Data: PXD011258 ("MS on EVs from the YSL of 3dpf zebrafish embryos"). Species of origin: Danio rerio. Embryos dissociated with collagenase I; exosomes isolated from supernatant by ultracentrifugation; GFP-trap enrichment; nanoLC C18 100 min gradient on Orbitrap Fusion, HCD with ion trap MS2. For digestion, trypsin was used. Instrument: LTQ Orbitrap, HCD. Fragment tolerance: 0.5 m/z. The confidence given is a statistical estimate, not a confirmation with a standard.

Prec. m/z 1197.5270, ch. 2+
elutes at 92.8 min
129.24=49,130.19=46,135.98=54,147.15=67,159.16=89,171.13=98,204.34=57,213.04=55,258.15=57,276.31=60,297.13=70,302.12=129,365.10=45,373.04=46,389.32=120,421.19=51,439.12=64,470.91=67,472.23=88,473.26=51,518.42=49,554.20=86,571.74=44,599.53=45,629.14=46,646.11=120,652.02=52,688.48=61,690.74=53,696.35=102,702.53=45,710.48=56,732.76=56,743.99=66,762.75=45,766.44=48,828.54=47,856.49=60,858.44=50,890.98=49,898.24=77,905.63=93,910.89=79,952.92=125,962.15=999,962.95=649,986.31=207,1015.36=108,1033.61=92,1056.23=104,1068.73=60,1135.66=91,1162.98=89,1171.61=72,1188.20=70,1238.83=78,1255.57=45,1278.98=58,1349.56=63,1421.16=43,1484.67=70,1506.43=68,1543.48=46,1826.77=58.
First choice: VAWDPPEDDGGC(+57.02)EVDSYIIEK (0.90)
Modifications: carbamidomethylation on C12
Molecular formula: C104H152N24O39S
Theoretical neutral mass: 2393.0369 Da
Mass error: +1.1 ppm
Intensity explained: 32%
Bonds covered: 7 of 20
Source protein: Titin isoform X1 (ttn.2, A0AC58GHF7)
Measured neutral mass: 2393.039 Da
Annotated peaks:
147.15 → y_1
276.31 → y_2
389.32 → y_3
1255.57 → y_10
1484.67 → y_13
962.15 → y_17^2+
171.13 → b_2
472.23 → b_4
129.24 → y_1-18
258.15 → y_2-18
952.92 → y_17-18^2+
135.98 → imm(Y)
159.16 → imm(W)